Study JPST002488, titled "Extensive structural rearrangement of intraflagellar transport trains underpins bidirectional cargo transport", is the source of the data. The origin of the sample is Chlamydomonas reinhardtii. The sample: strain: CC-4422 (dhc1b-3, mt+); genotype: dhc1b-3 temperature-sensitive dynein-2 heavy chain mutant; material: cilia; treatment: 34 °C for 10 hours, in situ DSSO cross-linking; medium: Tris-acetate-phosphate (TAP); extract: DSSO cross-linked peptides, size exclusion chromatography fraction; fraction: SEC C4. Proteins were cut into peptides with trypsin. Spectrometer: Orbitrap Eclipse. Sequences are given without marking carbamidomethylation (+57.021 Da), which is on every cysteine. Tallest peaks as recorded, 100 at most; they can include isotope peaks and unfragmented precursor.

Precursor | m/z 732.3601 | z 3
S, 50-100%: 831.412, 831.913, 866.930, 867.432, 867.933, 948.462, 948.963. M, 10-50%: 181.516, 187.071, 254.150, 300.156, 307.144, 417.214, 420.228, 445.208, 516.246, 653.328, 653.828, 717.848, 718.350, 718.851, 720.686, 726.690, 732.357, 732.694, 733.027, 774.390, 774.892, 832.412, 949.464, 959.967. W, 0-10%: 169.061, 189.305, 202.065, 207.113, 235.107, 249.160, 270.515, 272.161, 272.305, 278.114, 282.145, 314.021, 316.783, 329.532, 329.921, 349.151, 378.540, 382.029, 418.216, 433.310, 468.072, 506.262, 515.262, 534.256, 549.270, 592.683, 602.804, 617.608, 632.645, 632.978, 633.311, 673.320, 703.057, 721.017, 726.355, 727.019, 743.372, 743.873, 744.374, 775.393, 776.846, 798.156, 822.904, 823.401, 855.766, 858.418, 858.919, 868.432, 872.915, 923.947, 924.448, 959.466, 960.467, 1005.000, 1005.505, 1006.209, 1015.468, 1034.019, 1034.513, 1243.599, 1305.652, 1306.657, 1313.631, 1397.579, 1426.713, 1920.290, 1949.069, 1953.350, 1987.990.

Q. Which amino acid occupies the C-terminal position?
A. It is lysine (K).

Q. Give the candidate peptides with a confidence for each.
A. EGLYANLETQERELEICK
P(correct): 99%
Close rivals: nothing close

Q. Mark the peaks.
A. 866.930: y_14++, 867.432: y_14++ 13C, 831.412: y_13++, 831.913: y_13++ 13C, 948.963: y_15++ 13C, 948.462: y_15++, 867.933: y_14++ 13C2, 774.390: y_12++, 949.464: y_15++ 13C2, 732.694: precursor+++ 13C, 718.350: y_11++ 13C, 307.144: y_2, 445.208: b_4-H2O, 832.412: y_13++ 13C2, 774.892: y_12++ 13C, 717.848: y_11++, 187.071: b_2, 732.357: precursor+++, 733.027: precursor+++ 13C2, 516.246: b_5-H2O, 300.156: b_3, 653.328: y_10++, 726.690: precursor-NH3+++, 420.228: y_3, 653.828: y_10++ 13C, 718.851: y_11++ 13C2, 632.978: y_15+++ 13C, 169.061: b_2-H2O, 858.919: y_14-NH3++ 13C, 549.270: y_4, 349.151: int. YAN, 775.393: y_12++ 13C2, 1005.505: y_16++ 13C, 282.145: b_3-H2O, 235.107: int. YA, 632.645: y_15+++, 858.418: y_14-NH3++, 823.401: y_13-NH3++ 13C, 726.355: precursor-H2O+++, 727.019: precursor-NH3+++ 13C, 868.432: y_14++ 13C3, 207.113: int. YA-CO, 633.311: y_15+++ 13C2, 602.804: y_9++, 1306.657: y_10 13C, 1305.652: y_10, 743.372: b_7-H2O, 506.262: a_5, 1005.000: y_16++, 272.161: a_3, 822.904: y_13-NH3++, 534.256: b_5